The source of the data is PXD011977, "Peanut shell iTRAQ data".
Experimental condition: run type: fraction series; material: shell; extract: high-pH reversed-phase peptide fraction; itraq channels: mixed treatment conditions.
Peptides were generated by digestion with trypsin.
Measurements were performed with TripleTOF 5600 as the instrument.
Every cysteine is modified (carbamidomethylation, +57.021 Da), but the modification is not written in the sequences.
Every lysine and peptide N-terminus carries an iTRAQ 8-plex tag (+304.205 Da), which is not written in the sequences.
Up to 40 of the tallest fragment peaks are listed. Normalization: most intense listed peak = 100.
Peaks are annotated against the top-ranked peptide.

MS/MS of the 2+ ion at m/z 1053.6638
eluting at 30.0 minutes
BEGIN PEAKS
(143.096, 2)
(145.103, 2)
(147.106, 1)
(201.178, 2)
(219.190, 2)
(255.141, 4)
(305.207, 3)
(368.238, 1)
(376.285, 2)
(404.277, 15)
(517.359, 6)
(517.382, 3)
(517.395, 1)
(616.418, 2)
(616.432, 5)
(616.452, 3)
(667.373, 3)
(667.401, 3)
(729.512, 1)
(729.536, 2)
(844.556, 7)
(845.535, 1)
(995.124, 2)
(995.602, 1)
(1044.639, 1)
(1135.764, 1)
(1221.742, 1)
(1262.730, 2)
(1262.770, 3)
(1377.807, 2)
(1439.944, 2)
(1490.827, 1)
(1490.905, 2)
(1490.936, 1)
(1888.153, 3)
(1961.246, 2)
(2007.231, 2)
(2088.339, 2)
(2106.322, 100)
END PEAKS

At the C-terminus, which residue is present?
Valine, i.e. V.

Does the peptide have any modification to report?
No, nothing to report.

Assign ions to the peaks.
y2 = 255.141; y6 = 667.373; y8 = 1262.730; y10 = 1490.827; b1 = 404.277; b2 = 517.359; b3 = 616.432; b4 = 729.512; a1 = 376.285; prec-H2O^2 = 1044.639; tag ion = 305.207

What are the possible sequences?
1) VIVIDYKPTTLHV - very high

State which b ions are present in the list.
b1, b2, b3 and b4.